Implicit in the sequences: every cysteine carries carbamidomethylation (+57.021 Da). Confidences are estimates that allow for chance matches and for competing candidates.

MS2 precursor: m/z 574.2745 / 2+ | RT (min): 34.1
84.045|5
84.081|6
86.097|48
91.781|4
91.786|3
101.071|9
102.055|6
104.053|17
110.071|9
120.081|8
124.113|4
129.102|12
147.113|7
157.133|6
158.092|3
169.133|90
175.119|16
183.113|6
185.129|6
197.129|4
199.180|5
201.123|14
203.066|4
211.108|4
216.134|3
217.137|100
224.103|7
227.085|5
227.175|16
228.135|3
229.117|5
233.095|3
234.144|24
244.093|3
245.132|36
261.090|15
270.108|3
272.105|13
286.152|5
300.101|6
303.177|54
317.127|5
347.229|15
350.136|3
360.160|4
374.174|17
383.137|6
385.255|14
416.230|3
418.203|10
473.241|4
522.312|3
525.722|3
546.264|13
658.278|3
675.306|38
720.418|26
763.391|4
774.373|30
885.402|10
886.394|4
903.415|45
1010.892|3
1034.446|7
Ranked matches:
- LMEVEQDQR (confidence 99%)
Mods: none; Molecular formula: C46H78N14O18S; Theoretical neutral mass: 1146.5339 Da; Matched intensity: 61%; Bonds covered: 8 of 8; Protein match: CaM kinase-like vesicle-associated protein (Camkv, Q3UHL1); Residues whose order the peaks leave open: none
Fragment matches:
84.045|5 (Imm-E-H2O)
84.081|6 (unknown)
86.097|48 (Imm-L/I)
91.781|4 (unknown)
91.786|3 (unknown)
101.071|9 (Imm-Q)
102.055|6 (Imm-E)
104.053|17 (Imm-M)
110.071|9 (unknown)
120.081|8 (unknown)
124.113|4 (unknown)
129.102|12 (unknown)
147.113|7 (unknown)
157.133|6 (unknown)
158.092|3 (y1-NH3)
169.133|90 (unknown)
175.119|16 (y1)
183.113|6 (unknown)
185.129|6 (unknown)
197.129|4 (unknown)
199.180|5 (unknown)
201.123|14 (int. EV-CO)
203.066|4 (unknown)
211.108|4 (int. EV-H2O)
216.134|3 (unknown)
217.137|100 (a2)
224.103|7 (unknown)
227.085|5 (unknown)
227.175|16 (unknown)
228.135|3 (unknown)
229.117|5 (int. EV)
233.095|3 (int. ME-CO)
234.144|24 (unknown)
244.093|3 (int. QD)
245.132|36 (b2)
261.090|15 (int. ME)
270.108|3 (unknown)
272.105|13 (unknown)
286.152|5 (y2-NH3)
300.101|6 (unknown)
303.177|54 (y2)
317.127|5 (unknown)
347.229|15 (unknown)
350.136|3 (unknown)
360.160|4 (int. MEV)
374.174|17 (b3)
383.137|6 (unknown)
385.255|14 (unknown)
416.230|3 (unknown)
418.203|10 (y3)
473.241|4 (b4)
522.312|3 (unknown)
525.722|3 (unknown)
546.264|13 (y4)
658.278|3 (y5-NH3)
675.306|38 (y5)
720.418|26 (unknown)
763.391|4 (unknown)
774.373|30 (y6)
885.402|10 (y7-H2O)
886.394|4 (y7-NH3)
903.415|45 (y7)
1010.892|3 (unknown)
1034.446|7 (y8)

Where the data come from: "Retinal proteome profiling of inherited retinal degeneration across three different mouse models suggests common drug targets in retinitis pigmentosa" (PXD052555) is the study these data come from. Taxonomy: Mus musculus. Cleavage enzyme: trypsin. Instrument and fragmentation method: Q Exactive, HCD.